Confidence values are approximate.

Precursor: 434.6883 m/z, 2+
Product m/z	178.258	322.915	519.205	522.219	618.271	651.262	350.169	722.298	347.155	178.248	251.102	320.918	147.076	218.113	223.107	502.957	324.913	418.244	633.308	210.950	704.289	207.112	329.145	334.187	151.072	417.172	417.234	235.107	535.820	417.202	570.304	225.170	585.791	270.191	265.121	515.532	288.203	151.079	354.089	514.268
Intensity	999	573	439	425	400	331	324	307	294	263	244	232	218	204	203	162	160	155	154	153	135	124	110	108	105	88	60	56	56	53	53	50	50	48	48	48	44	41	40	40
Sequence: SYVGDEAQ (fairly high, 95%)
PTMs: none
Formula: C36H53N9O16
Calculated mass: 867.3610 Da
Error: +1.2 ppm
Share of listed intensity explained: 48%
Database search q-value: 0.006
Measured neutral mass: 867.362 Da
Stretches of unproven order: S1-Y2, G4-D5
Identified fragments: 147.076 y1 | 218.113 y2 | 223.107 a2 | 251.102 b2 | 329.145 y3-H2O | 347.155 y3 | 350.169 b3 | 519.205 y5 | 522.219 b5 | 618.271 y6 | 651.262 b6 | 704.289 b7-H2O | 722.298 b7

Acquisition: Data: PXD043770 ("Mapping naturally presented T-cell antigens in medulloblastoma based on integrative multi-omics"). Species: Homo sapiens. Data were acquired on peptides that had not been treated with a protease. Instrument = Orbitrap Fusion Lumos; fragmentation = CID.